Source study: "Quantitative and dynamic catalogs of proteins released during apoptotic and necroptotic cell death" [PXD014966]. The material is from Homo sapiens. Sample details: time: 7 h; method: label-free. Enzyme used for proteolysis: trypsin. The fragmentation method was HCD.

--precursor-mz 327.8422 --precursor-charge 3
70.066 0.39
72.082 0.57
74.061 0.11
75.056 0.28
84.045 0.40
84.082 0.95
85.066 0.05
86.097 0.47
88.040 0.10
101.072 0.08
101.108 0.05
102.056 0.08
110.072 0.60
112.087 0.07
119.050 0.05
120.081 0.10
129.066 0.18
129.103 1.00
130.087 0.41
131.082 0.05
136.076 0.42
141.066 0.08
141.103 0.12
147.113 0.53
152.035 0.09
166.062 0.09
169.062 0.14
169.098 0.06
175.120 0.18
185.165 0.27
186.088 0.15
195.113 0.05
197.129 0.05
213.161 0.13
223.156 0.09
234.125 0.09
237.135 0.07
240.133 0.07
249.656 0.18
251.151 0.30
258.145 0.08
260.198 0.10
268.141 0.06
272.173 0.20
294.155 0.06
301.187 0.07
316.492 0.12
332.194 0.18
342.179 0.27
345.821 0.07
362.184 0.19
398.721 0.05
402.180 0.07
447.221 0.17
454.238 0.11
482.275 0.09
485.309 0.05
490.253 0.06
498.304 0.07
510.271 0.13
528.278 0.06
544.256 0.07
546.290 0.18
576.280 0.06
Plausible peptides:
* GQLHVDGQK - 99%
PTMs: none | Chemical formula: C41H68N14O14 | Theoretical neutral mass: 980.5039 Da | Precursor error: +0.8 ppm | Backbone bonds with an ion: 6 of 8 | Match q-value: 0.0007 | Measured neutral mass: 980.505 Da
What each peak is:
70.066 0.39 ?
72.082 0.57 immonium V
74.061 0.11 y1^2+
75.056 0.28 ?
84.045 0.40 immonium Q-NH3
84.082 0.95 immonium K-NH3
85.066 0.05 ?
86.097 0.47 immonium L/I
88.040 0.10 immonium D
101.072 0.08 immonium Q
101.108 0.05 immonium K
102.056 0.08 ?
110.072 0.60 immonium H
112.087 0.07 ?
119.050 0.05 ?
120.081 0.10 ?
129.066 0.18 ?
129.103 1.00 y1-H2O
130.087 0.41 y1-NH3
131.082 0.05 ?
136.076 0.42 ?
141.066 0.08 ?
141.103 0.12 ?
147.113 0.53 y1
152.035 0.09 ?
166.062 0.09 ?
169.062 0.14 b2-NH3
169.098 0.06 ?
175.120 0.18 ?
185.165 0.27 ?
186.088 0.15 b2
195.113 0.05 ?
197.129 0.05 ?
213.161 0.13 ?
223.156 0.09 ?
234.125 0.09 ?
237.135 0.07 ?
240.133 0.07 ?
249.656 0.18 ?
251.151 0.30 ?
258.145 0.08 y2-NH3
260.198 0.10 ?
268.141 0.06 ?
272.173 0.20 ?
294.155 0.06 ?
301.187 0.07 ?
316.492 0.12 ?
332.194 0.18 y3
342.179 0.27 y6^2+
345.821 0.07 ?
362.184 0.19 ?
398.721 0.05 y7^2+
402.180 0.07 ?
447.221 0.17 y4
454.238 0.11 y8-NH3^2+
482.275 0.09 ?
485.309 0.05 ?
490.253 0.06 ?
498.304 0.07 ?
510.271 0.13 ?
528.278 0.06 y5-H2O
544.256 0.07 ?
546.290 0.18 y5
576.280 0.06 ?